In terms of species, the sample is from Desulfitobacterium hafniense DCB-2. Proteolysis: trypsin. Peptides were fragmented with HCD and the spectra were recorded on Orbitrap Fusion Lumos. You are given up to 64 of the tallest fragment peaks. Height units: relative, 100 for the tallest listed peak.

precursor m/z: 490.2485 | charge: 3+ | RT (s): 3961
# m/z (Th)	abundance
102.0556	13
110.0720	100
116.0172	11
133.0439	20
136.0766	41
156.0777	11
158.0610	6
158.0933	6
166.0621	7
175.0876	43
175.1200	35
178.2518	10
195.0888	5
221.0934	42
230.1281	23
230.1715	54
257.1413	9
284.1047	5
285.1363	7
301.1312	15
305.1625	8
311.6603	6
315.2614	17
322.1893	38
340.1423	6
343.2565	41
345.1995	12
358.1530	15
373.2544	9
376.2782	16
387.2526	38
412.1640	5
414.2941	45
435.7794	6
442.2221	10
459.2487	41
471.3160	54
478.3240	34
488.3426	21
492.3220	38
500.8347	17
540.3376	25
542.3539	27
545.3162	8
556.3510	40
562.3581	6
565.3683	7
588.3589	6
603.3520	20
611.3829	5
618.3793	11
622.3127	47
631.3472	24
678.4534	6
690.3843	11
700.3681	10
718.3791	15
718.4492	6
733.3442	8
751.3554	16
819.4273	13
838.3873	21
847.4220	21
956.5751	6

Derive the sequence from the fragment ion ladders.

The precursor ion at m/z 490.2485 carries charge 3+, so its neutral mass is 1467.724 Da.

From a start of water plus a proton (19.018), the y ions read from the C-terminal end:
y1 175.1200: +156.1022 = R
y2 322.1893: +147.0693 = F
y3 459.2487: +137.0594 = H
y4 622.3127: +163.0640 = Y
y5 751.3554: +129.0427 = E
y6 838.3873: +87.0319 = S
Difference between MH+ and the last y ion: 630.34 = a gap (residues unknown)

Series: b; read from: N-terminus; start: a proton (1.007):
b1 343.2565: +342.2492 = L/I with the terminal +229.16
b2 414.2941: +71.0376 = A
b3 471.3160: +57.0219 = G
b4 631.3472: +160.0312 = C(+57.02)
b5 718.3791: +87.0319 = S
b6 847.4220: +129.0429 = E

The peptide in the match is [TMT6plex]-IAGC[Carbamidomethyl]SEYHFR, at 1467.713 Da by calculation. These steps cannot tell L from I.

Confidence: 0.99
Annotated peaks: immonium H at 110.0720, b3+ at 471.3160, intact tag at 230.1715, y4+ at 622.3127, b2+ at 414.2941, immonium Y at 136.0766, y3+ at 459.2487, b1+ at 343.2565, y2+ at 322.1893, y1+ at 175.1200, b4+ at 631.3472, y3++ at 230.1281, y6+ at 838.3873, b6+ at 847.4220, immonium C(cam) at 133.0439, a4+ at 603.3520, a1+ at 315.2614, y5+ at 751.3554, b5+ at 718.3791, int YH at 301.1312, a6+ at 819.4273, immonium E at 102.0556, a5+ at 690.3843, b5-H2O+ at 700.3681, y3-NH3+ at 442.2221, int HF-CO at 257.1413, y2-NH3+ at 305.1625, y5-H2O+ at 733.3442, int HF at 285.1363, y1-NH3+ at 158.0933, y4++ at 311.6603